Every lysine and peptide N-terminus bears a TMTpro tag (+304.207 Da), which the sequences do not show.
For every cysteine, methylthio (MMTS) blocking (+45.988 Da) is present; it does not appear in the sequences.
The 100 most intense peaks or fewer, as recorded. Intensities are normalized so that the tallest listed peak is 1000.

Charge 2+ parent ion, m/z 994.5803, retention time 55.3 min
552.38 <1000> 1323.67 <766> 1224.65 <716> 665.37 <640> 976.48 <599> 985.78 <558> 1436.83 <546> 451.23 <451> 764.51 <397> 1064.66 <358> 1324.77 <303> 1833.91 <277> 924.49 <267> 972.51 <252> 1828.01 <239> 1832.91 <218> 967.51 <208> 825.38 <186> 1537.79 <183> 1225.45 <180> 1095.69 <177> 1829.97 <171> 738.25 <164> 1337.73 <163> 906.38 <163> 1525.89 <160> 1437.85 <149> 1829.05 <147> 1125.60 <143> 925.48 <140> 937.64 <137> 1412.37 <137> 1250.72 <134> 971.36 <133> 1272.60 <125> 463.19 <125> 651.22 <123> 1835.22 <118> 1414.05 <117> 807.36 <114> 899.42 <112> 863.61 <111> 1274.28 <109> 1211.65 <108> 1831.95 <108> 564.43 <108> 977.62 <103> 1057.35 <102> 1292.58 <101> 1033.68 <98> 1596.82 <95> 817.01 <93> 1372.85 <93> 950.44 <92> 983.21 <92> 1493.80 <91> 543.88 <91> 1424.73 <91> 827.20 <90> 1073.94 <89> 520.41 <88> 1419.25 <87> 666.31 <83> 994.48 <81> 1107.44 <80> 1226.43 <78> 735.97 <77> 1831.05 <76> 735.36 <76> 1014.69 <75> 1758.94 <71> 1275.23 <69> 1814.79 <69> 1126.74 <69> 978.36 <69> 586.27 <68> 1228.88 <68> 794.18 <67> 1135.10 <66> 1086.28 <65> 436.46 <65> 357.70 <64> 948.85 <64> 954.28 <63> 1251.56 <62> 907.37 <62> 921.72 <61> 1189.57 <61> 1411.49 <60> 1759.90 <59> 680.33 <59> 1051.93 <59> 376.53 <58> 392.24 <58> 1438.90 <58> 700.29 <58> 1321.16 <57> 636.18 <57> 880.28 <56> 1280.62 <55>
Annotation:
mz,ion
451.23,y1 +K
552.38,y2 +T
665.37,y3 +I
764.51,y4 +V
863.61,y5 +V
977.62,y6 +N
1064.66,y7 +S
1250.72,y9 +SV
1337.73,y10 +S
1424.73,y11 +S
1525.89,y12 +T
1596.82,y13 +A
392.24,b1 +S
463.19,b2 +A
564.43,b3 +T
651.22,b4 +S
738.25,b5 +S
825.38,b6 +S
924.49,b7 +V
1125.60,b9 +SN
1224.65,b10 +V
1323.67,b11 +V
1436.83,b12 +I
1537.79,b13 +T
807.36,b6-H2O
906.38,b7-H2O
1107.44,b9-H2O
985.78,precursor-H2O++
666.31,y3 M+1
907.37,b7-H2O M+1
925.48,b7 M+1
1126.74,b9 M+1
1251.56,y9 M+1
1324.77,b11 M+1
1437.85,b12 M+1
Peptide call: SATSSSVSNVVITK, probability 99%
Modifications: only the fixed ones | Molecular formula: C73[13C]14H152N18[15N]4O29 | Theoretical neutral mass: 1987.1447 Da | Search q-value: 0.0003 | Protein match: Epidermal growth factor receptor substrate 15 (EPS15, P42566) | Residues the ladder does not order: none

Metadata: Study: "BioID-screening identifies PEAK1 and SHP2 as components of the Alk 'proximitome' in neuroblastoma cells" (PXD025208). The material is from Homo sapiens. The sample was digested using trypsin. Instrument and fragmentation method: Orbitrap Fusion Lumos, CID. Fragments were measured at unit resolution, so match them within 0.5 m/z.